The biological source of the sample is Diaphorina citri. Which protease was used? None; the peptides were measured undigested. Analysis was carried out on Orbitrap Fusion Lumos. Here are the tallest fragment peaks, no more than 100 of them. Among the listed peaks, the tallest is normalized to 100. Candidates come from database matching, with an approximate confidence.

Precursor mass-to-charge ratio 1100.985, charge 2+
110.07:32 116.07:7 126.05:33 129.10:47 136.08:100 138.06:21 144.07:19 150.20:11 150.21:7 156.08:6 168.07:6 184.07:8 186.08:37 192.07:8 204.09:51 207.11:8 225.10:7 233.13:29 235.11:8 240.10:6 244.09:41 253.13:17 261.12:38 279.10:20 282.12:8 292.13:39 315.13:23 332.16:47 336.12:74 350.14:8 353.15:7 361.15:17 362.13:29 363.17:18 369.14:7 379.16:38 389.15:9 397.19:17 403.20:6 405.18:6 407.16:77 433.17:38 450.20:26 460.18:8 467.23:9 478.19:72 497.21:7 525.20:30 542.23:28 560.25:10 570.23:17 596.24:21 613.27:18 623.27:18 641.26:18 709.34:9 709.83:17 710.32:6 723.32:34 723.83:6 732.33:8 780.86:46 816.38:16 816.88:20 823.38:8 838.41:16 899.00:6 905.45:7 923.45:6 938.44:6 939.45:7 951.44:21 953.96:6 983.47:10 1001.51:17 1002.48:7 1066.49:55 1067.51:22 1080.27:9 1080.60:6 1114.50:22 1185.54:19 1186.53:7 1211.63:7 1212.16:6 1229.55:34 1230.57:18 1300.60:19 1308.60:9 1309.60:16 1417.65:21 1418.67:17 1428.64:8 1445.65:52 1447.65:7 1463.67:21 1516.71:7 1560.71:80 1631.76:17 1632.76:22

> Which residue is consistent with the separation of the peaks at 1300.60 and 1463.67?
The gap equals 163.07 and corresponds to tyrosine (Y), which has a residue mass of 163.06.

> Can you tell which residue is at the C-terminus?
Proline, written P.

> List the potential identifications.
YDGAYAPYAYGASKYYGSHP (confidence 0.99)

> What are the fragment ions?
116.07 = y1 | 253.13 = y2 | 397.19 = y4 | 560.25 = y5 | 723.32 = y6 | 938.44 = y8 | 1066.49 = y10 | 1229.55 = y11 | 1300.60 = y12 | 1463.67 = y13 | 732.33 = y13++ | 1560.71 = y14 | 780.86 = y14++ | 1631.76 = y15 | 816.38 = y15++ | 279.10 = b2 | 336.12 = b3 | 407.16 = b4 | 570.23 = b5 | 641.26 = b6 | 542.23 = y5-H2O | 1445.65 = y13-H2O | 723.83 = y13-NH3++ | 389.15 = b4-H2O | 379.16 = a4 | 613.27 = a6 | 244.09 = DGA internal | 282.12 = GSH internal | 292.13 = GAY internal | 332.16 = YAP internal | 363.17 = GAYA internal | 403.20 = AYAP internal | 110.07 = H immonium | 136.08 = Y immonium | 816.88 = y15++ iso1 | 939.45 = y8 iso1 | 1632.76 = y15 iso1